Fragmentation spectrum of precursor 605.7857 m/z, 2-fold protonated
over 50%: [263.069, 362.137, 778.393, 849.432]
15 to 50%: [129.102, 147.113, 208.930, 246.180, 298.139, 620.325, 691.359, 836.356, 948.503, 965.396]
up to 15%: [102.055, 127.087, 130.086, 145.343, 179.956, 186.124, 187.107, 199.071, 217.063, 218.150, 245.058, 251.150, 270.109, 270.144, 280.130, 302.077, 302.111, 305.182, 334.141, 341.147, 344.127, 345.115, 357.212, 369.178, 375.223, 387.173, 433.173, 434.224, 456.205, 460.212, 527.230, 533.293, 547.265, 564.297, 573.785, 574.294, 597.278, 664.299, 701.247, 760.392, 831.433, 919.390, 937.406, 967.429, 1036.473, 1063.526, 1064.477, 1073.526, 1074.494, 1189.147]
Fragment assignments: 849.432 y9, 263.069 b2, 362.137 b3, 778.393 y8, 147.113 y1, 129.102 y1-H2O, 948.503 y10, 298.139 b3-CH4SO, 691.359 y7, 620.325 y6, 130.086 y1-NH3, 305.182 y3, 334.141 a3, 199.071 b2-CH4SO, 1063.526 y11, 573.785 p-CH4SO^2, 434.224 y4, 433.173 b4, 245.058 b2-H2O, 533.293 y5, 344.127 b3-H2O, 369.178 b4-CH4SO, 218.150 y2, 102.055 E immonium, 187.107 int. SV
Proposed peptide: M(+15.99)DVASASVESAK
Posterior probability: 99%
Modified residues: oxidation on M1
Theoretical neutral mass: 1209.5547 Da
Error: +1.8 ppm
Matched intensity: 70%
Bonds covered: 11 of 11
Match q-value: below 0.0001
Protein match: Cell shape-determining protein MreB (mreB, A0A3S6QNM2)
Residues: 210-221
Neutral mass: 1209.557 Da
Stretches of unproven order: none
Further peaks fit a co-eluting peptide: SRSEGFGDEVK, charge 2, m/z 605.79; its peaks: 246.180 y2, 375.223 y3, 460.212 b4, 836.356 b8, 965.396 b9

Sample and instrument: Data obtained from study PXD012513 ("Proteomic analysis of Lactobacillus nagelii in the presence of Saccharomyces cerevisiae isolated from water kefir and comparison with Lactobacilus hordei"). Conditions of this sample: organism: Liquorilactobacillus hordei; strain: TMW 1.1822; material: whole culture cells; treatment: none (single culture); time: 10 hour; medium: water kefir medium. Peptides were produced with trypsin as the protease. The measurements used Q Exactive HF as the mass spectrometer and HCD for fragmentation.